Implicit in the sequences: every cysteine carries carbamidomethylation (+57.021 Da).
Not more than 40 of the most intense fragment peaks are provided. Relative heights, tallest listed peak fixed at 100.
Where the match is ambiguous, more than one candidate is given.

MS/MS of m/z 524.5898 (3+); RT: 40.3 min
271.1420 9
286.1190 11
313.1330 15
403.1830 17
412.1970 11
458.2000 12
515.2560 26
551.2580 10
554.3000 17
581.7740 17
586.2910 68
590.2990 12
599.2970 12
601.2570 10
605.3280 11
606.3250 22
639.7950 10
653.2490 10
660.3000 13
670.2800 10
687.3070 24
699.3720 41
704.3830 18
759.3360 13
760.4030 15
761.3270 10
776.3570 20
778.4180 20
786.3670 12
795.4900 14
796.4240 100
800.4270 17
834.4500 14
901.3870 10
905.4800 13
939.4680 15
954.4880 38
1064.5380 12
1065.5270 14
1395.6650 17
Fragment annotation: y5 at 515.2560, y6 at 586.2910, y12-H2O^2 at 590.2990, y12^2 at 599.2970, b5-NH3 at 601.2570, b6-H2O at 687.3070, y7 at 699.3720, b7-NH3 at 759.3360, b7 at 776.3570, y8-H2O at 778.4180, y8 at 796.4240, y10 at 954.4880, y11-H2O at 1064.5380, y11-NH3 at 1065.5270
Shortlist: {"NFLDQSAPLASGSHK": 0.90}
PTMs: none
Formula: C68H106N20O23
Calculated mass: 1570.7740 Da
Matched intensity: 54%
Bond coverage: 6 of 14
Measured neutral mass: 1570.748 Da

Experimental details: Digestion of the proteins employed trypsin. The measurements were made on timsTOF Pro.